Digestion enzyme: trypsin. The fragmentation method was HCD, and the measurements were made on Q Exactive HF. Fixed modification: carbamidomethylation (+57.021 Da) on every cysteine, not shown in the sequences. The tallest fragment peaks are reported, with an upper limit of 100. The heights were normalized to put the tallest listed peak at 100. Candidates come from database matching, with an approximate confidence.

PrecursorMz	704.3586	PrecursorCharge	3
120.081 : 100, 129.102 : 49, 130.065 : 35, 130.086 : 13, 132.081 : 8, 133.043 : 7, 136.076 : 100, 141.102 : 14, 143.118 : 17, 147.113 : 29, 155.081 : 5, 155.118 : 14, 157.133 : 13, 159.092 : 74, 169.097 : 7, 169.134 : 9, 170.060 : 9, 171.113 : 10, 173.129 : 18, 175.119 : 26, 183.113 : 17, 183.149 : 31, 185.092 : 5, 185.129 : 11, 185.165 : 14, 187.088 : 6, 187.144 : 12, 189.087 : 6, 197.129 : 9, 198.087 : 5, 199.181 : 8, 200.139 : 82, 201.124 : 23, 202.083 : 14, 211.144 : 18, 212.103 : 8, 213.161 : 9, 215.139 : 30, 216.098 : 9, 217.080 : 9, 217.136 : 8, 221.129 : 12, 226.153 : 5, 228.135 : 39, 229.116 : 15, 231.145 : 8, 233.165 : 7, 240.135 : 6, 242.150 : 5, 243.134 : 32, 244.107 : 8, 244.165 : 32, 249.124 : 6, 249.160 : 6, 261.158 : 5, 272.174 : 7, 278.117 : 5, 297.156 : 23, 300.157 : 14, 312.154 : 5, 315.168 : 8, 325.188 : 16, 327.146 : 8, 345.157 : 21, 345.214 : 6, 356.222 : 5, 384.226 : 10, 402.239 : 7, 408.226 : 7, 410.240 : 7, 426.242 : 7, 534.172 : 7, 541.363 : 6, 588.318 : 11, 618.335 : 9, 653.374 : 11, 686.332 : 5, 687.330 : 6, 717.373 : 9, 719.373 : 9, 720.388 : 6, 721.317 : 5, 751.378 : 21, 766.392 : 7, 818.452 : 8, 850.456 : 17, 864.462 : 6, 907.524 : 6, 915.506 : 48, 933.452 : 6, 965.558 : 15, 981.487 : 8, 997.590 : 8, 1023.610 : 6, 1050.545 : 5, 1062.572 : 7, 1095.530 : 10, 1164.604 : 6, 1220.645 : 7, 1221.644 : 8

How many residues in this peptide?
18 residues long.

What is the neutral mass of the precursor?
Take the m/z, subtract 1.00728, multiply what remains by 3, and you get 2110.054 Da.

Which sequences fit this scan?
NISLPINTYNMVYWGTPK (prob. 0.99)

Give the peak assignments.
y(1)-H2O	129.10
y(1)-NH3	130.09
Y immonium	136.08
y(1)	147.11
W immonium	159.09
a(2)	200.14
y(2)-H2O	226.15
b(2)	228.14
y(2)	244.17
b(3)-H2O	297.16
b(3)	315.17
internal PIN	325.19
internal NMV	345.16
y(3)	345.21
y(4)-H2O	384.23
y(4)	402.24
b(4)-H2O	410.24
y(5)	588.32
y(6)	751.38
y(7)	850.46
y(8)	981.49
y(9)	1095.53

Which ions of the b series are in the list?
b2 and b3.